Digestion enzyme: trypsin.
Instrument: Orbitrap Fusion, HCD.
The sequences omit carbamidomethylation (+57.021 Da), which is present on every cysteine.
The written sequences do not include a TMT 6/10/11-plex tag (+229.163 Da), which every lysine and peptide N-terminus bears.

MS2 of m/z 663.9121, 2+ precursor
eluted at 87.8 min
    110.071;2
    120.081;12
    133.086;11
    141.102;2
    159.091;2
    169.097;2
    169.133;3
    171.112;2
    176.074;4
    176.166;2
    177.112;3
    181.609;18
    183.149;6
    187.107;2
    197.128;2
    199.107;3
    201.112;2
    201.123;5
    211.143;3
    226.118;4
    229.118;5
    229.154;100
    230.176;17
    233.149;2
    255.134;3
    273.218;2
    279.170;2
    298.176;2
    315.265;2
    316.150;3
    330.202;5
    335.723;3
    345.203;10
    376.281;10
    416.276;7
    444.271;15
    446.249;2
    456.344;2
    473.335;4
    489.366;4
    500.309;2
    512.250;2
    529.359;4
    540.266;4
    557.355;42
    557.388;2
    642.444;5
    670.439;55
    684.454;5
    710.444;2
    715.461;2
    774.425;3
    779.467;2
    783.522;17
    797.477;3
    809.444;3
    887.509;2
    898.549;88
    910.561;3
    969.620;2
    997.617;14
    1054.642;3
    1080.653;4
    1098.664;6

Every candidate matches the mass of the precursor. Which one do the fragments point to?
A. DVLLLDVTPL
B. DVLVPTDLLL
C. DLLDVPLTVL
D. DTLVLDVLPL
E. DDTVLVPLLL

A
Matched ions (b and y): 10 for A, 3 for B, 1 for C, 4 for D and 1 for E.

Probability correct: 99%
Peak identities: {"int(TP-CO)": 171.112, "int(TP)": 199.107, "int(VT)": 201.123, "y2-H2O": 211.143, "int(LD)": 229.118, "y2": 229.154, "int(VTP)": 298.176, "int(DVT)": 316.150, "y3": 330.202, "b1": 345.203, "a2": 416.276, "b2": 444.271, "a3": 529.359, "b3": 557.355, "a4": 642.444, "b4": 670.439, "b5": 783.522, "b6": 898.549, "a7": 969.620, "b7": 997.617, "b8-H2O": 1080.653, "b8": 1098.664}